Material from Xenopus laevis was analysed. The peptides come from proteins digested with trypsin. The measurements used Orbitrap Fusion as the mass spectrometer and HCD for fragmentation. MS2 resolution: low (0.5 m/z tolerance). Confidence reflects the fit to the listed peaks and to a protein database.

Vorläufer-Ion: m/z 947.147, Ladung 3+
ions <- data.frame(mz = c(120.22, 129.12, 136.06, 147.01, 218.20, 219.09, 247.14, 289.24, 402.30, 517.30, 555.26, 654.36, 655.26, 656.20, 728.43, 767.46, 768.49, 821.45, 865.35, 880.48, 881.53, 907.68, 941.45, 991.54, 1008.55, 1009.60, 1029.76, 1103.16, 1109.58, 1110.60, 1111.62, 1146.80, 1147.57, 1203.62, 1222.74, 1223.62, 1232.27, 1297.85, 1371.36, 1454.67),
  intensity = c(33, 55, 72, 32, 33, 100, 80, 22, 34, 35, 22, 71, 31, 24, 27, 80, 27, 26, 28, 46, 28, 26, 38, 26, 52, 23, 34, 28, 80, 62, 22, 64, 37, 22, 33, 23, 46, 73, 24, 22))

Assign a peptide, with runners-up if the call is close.
VFMGLSFKDENGEYLTQLIHDLAAK
Estimated confidence: 99%

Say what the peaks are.
  147.01 y1
  218.20 y2
  289.24 y3
  402.30 y4
  517.30 y5
  654.36 y6
  767.46 y7
  880.48 y8
  1008.55 y9
  1109.58 y10
  555.26 y10++
  1222.74 y11
  1029.76 y18++
  1103.16 y19++
  1146.80 y20++
  1203.62 y21++
  821.45 y22+++
  865.35 y23+++
  247.14 b2
  1454.67 b13
  129.12 y1-H2O
  991.54 y9-NH3
  219.09 a2
  907.68 b16-H2O++ or y16++
  941.45 p-H2O+++
  120.22 Imm-F
  136.06 Imm-Y
  655.26 y6 13C
  768.49 y7 13C
  881.53 y8 13C
  1009.60 y9 13C
  1110.60 y10 13C
  1223.62 y11 13C

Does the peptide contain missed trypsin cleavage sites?
1 (after K8).

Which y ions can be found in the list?
y1, y2, y3, y4, y5, y6, y7, y8, y9, y10, y11, y18, y19, y20, y21, y22 and y23.

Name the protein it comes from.
Guanylate-binding protein 1-like (LOC108695919, A0A8J1L7R1), residues 505 to 529; it is shared, with other genes numbering 1.